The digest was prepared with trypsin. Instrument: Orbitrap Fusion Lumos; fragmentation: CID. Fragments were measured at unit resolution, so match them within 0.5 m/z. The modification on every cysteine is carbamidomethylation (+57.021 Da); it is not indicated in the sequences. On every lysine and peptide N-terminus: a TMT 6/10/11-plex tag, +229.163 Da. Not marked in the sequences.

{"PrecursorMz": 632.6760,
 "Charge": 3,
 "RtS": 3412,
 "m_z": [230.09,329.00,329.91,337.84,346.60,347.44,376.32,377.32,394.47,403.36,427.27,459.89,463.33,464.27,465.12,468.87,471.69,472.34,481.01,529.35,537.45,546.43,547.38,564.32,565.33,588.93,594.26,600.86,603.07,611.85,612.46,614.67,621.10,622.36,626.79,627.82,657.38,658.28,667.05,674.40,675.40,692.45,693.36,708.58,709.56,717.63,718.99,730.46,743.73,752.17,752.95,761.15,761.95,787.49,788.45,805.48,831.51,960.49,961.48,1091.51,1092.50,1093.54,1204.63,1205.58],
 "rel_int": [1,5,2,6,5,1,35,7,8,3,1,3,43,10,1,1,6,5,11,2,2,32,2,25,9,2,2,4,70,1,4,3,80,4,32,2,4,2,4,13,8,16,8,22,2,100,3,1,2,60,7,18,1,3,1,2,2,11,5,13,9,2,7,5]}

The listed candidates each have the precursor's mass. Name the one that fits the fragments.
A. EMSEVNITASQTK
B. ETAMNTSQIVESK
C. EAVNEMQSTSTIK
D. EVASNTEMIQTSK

Candidate D.

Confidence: 99%
Fragment assignments: 376.32 -> y1 | 377.32 -> y1+i | 403.36 -> y5^2 | 459.89 -> y6-18^2 | 463.33 -> y2 | 464.27 -> y2+i | 481.01 -> b7^2 | 529.35 -> b3 | 546.43 -> b8^2 | 564.32 -> y3 | 565.33 -> y3+i | 603.07 -> b9^2 | 626.79 -> precursor-18^3 | 667.05 -> b10^2 | 674.40 -> y4-18 | 692.45 -> y4 | 693.36 -> y4+i | 708.58 -> b11-18^2 | 717.63 -> b11^2 | 752.17 -> b12-18^2 | 761.15 -> b12^2 or y12-17^2 | 787.49 -> y5-18 | 788.45 -> y5-18+i | 805.48 -> y5 | 831.51 -> b6 | 960.49 -> b7 | 961.48 -> b7+i | 1091.51 -> b8 | 1092.50 -> b8+i | 1204.63 -> b9 | 1205.58 -> b9+i